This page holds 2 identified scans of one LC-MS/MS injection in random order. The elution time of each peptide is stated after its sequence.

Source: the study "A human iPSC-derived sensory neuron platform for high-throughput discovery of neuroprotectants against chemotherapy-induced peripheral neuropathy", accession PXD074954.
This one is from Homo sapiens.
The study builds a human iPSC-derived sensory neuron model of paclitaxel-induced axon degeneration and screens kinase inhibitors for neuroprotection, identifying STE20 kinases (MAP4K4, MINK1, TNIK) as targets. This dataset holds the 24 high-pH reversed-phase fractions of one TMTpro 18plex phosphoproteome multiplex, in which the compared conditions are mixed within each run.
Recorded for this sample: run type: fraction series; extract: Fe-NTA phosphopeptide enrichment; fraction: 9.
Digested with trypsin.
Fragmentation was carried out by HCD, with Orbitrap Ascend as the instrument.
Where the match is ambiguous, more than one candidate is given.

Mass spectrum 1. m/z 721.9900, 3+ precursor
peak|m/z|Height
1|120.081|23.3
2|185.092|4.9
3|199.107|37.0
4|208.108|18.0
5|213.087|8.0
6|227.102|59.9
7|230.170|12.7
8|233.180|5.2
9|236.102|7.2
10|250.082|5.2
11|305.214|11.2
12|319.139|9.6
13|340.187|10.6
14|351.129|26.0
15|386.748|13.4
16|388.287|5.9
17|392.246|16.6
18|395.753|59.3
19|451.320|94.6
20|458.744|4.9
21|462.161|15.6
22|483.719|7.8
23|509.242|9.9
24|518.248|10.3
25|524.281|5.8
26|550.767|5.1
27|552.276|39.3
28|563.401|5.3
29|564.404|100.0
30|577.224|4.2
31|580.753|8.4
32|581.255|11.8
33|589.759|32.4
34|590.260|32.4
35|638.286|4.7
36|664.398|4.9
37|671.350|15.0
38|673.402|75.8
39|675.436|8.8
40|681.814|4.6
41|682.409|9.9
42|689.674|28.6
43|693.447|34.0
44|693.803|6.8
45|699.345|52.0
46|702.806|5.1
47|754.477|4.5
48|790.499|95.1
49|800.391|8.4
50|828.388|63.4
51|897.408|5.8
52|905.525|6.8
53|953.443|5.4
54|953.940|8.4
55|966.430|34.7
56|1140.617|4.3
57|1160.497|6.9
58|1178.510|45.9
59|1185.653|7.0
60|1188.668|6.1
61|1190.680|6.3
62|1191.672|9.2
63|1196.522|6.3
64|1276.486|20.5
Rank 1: [TMTpro]-SC[Carbamidomethyl]FES[Phospho]S[Phospho]PDPELK[TMTpro] [99%]
Peak labels: 451.320 is y1 | 564.404 is y2 | 693.447 is y3 | 790.499 is y4 | 395.753 is y4²⁺ | 905.525 is y5 | 392.246 is b1 | 552.276 is b2 | 699.345 is b3 | 828.388 is b4 | 675.436 is y3-H2O | 386.748 is y4-H2O²⁺ | 897.408 is b5-H3PO4 | 1276.486 is b8-H3PO4 | 524.281 is a2 | 671.350 is a3 | 800.391 is a4 | 185.092 is int PD-CO | 199.107 is int PE-CO | 213.087 is int PD | 227.102 is int PE | 340.187 is int PEL | 120.081 is imm(F) | 305.214 is whole tag
Eluted at 51.4 min

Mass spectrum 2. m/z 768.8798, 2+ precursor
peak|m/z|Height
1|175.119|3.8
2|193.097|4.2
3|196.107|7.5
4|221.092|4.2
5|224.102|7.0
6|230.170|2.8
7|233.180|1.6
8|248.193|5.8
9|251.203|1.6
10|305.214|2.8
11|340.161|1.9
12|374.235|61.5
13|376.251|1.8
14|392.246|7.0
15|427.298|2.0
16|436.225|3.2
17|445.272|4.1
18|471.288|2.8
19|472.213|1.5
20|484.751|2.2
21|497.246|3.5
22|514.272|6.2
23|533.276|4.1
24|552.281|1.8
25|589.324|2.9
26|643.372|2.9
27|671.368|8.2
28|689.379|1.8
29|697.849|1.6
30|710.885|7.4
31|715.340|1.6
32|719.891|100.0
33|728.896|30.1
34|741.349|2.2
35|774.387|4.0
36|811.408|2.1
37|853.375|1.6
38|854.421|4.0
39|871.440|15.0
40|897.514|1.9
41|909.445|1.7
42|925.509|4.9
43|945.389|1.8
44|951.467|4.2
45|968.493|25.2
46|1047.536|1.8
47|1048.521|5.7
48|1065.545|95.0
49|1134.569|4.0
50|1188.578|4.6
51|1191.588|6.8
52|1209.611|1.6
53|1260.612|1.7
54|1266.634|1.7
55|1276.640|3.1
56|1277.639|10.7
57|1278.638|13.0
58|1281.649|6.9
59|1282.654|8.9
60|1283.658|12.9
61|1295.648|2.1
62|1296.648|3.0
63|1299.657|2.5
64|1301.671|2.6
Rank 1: [TMTpro]-S[Phospho]PPPPYPGNAR [99%]
Peak labels: 175.119 is y1 | 514.272 is y5 | 774.387 is y7 | 871.440 is y8 | 436.225 is y8²⁺ | 968.493 is y9 | 484.751 is y9²⁺ | 1065.545 is y10 | 533.276 is y10²⁺ | 472.213 is b1 | 497.246 is y5-NH3 | 854.421 is y8-NH3 | 951.467 is y9-NH3 | 1048.521 is y10-NH3 | 471.288 is b2-H3PO4 | 925.509 is b6-H3PO4 | 719.891 is prec-H3PO4²⁺ | 340.161 is int PGNA | 552.281 is int PPPPY | 305.214 is whole tag
Eluted at 34.8 min